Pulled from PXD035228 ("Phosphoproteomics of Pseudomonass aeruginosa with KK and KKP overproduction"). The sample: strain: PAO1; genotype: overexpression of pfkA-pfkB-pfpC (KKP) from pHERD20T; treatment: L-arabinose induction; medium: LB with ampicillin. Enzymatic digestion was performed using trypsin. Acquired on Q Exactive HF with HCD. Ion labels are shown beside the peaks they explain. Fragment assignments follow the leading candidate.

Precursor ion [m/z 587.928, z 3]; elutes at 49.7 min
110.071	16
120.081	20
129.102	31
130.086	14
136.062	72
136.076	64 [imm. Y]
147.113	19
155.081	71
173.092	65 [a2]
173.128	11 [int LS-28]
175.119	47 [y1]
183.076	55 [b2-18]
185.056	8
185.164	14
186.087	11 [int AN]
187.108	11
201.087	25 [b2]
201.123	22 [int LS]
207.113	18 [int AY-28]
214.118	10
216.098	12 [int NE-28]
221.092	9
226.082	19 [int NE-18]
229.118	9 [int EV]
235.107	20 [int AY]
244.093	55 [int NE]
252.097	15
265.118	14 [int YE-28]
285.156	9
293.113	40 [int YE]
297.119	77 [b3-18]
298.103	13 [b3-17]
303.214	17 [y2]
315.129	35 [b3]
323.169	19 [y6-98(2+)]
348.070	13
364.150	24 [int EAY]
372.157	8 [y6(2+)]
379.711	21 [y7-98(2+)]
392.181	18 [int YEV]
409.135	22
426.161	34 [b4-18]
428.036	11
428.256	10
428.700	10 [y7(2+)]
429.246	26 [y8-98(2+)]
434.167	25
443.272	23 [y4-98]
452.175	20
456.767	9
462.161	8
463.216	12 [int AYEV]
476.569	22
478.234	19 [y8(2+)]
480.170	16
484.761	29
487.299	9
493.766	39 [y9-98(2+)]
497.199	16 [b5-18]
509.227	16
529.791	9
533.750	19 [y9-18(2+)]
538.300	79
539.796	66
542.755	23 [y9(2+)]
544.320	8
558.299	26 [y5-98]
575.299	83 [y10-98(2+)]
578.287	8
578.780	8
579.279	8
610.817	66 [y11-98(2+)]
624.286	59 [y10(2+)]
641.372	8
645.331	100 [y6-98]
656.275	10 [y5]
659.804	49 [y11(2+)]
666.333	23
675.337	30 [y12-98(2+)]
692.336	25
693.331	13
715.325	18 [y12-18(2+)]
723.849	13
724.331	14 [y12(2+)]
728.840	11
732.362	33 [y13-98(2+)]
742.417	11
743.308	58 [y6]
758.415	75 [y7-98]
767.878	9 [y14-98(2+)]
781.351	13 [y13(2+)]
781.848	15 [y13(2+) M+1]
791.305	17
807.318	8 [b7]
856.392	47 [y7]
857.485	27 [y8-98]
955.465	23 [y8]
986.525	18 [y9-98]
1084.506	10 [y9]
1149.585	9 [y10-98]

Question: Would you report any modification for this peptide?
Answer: Yes, namely phosphorylation on S13.

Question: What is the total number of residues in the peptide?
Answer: The peptide has 15 residues.

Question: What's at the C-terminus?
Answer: R, that is, arginine.

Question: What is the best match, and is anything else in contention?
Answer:
  EANEAYEVLSDAS[+79.9663]KR | 0.99

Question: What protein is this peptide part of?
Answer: Chaperone protein DnaJ (dnaJ, Q9HV44), residues 49 to 63.

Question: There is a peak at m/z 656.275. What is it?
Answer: The annotation at m/z 656.275 is y5, which stands for the last 5 residues (DASKR), charge 1+.

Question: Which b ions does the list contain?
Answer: b2, b3 and b7.